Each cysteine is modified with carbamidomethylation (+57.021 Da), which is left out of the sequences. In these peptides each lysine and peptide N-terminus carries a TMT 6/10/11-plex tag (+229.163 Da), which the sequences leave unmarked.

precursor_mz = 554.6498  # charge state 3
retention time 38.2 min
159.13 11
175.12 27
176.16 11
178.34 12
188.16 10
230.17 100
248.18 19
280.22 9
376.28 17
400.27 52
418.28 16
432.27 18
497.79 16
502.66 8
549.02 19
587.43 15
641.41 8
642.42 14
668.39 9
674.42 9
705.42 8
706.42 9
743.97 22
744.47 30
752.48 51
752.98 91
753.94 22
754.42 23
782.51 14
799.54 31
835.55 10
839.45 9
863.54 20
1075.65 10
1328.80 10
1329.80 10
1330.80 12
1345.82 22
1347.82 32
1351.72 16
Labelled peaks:
230.17 intact tag
376.28 y1+
497.79 b4++
668.39 y3+
Proposed peptides: {"YKEDYEK": "probable, 85%"}
PTMs: only the fixed ones | Chemical formula: C68[13C]12H123N12[15N]3O22 | Theoretical neutral mass: 1660.9281 Da | Precursor mass error: -0.3 ppm | Explained intensity: 17% | Bonds covered: 2 of 6 | Taxon: Homo sapiens

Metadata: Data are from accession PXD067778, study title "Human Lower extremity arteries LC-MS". Sample organism: Homo sapiens. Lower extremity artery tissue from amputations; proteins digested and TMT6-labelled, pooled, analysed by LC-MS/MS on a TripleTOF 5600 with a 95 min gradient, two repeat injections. Recorded for this sample: material: lower extremity artery. The digesting enzyme was trypsin. Which instrument and fragmentation? TripleTOF 5600 and HCD.